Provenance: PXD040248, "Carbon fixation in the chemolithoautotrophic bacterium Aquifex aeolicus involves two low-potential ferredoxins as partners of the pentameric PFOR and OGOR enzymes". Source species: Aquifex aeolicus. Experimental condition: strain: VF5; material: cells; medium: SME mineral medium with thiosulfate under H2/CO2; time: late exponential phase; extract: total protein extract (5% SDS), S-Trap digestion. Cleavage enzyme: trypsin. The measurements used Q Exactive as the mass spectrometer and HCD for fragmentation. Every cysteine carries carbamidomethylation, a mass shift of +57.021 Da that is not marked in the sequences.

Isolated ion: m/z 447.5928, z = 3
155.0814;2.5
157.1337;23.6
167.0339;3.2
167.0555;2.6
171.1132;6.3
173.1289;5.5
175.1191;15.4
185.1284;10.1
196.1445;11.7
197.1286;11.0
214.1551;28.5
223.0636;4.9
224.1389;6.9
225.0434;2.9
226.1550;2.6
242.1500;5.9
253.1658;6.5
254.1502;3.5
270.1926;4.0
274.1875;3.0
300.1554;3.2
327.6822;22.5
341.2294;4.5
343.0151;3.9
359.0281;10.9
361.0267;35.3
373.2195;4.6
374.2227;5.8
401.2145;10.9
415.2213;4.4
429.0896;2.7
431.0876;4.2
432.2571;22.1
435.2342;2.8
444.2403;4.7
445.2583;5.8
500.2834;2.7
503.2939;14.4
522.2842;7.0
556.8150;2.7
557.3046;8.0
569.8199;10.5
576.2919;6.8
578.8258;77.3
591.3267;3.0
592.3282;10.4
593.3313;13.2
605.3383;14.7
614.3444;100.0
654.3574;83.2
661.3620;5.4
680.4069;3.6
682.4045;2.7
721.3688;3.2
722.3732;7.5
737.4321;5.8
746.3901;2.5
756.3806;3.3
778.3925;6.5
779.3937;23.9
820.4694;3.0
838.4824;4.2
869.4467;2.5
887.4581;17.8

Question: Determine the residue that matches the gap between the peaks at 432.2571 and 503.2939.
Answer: The spacing of 71.0368 matches alanine (A), whose residue mass is 71.0371.

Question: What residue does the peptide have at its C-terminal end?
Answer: Arginine, symbol R.

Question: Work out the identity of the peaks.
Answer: y1 at 175.1191, y2 at 274.1875, y4 at 432.2571, y5 at 503.2939, y7 at 661.3620, y9 at 887.4581, y10^2 at 522.2842, y11^2 at 578.8258, y12^2 at 614.3444, b2 at 185.1284, b6 at 680.4069, b7 at 737.4321, b8 at 838.4824, y9-H2O at 869.4467, y11-H2O^2 at 569.8199, y12-H2O^2 at 605.3383, b8-H2O at 820.4694, a2 at 157.1337, int LR at 270.1926, int ALR at 341.2294

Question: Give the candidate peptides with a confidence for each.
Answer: {"LALRPEGTAGTVR": "confident"}
Apparently also in the isolation window: QIPGVPER (2+), giving b2 at 242.1500, y3 at 401.2145, y4 at 500.2834, y5 at 557.3046, y6 at 654.3574